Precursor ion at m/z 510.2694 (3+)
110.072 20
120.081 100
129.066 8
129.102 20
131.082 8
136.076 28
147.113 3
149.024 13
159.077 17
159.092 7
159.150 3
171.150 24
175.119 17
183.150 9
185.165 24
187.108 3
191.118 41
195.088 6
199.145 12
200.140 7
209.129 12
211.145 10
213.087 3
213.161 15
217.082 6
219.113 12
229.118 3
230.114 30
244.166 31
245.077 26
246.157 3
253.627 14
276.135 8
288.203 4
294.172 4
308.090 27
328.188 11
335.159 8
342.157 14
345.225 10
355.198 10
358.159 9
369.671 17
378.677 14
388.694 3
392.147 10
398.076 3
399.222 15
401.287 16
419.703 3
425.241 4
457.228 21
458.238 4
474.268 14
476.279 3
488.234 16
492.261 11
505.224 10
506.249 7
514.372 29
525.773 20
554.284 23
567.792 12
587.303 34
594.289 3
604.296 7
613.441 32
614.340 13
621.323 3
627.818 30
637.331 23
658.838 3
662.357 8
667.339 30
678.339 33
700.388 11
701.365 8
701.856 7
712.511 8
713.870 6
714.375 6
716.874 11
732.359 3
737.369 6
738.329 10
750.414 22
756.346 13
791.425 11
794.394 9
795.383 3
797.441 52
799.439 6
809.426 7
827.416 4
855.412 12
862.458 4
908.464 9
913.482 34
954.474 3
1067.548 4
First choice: VLDEFQPLVDEPK
How sure: 99%
Modifications: none; Mass error: +2.8 ppm; Bond coverage: 11 of 12; From protein: Albumin (ALB, P49065); Taxon: Oryctolagus cuniculus; Neutral mass: 1527.786 Da; Residues whose order the peaks leave open: V1-L2
Fragment assignments: 120.08: F immonium | 129.10: y_1-H2O | 147.11: y_1 | 185.17: a_2 | 187.11: y_3++ | 213.16: b_2 | 244.17: y_2 | 328.19: b_3 | 355.20: y_3-H2O | 358.16: internal LDE | 392.15: internal DEF | 399.22: y_7++ | 425.24: internal PLVD | 457.23: b_4 | 488.23: y_4 | 554.28: internal PLVDE | 587.30: y_5 | 604.30: b_5 | 700.39: y_6 | 732.36: b_6 | 797.44: y_7 | 908.46: y_8-NH3

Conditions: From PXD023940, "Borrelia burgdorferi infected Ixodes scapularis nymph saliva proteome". Experimental condition: organism: Ixodes scapularis; material: saliva. Proteolytic enzyme: trypsin. Source instrument: Q Exactive.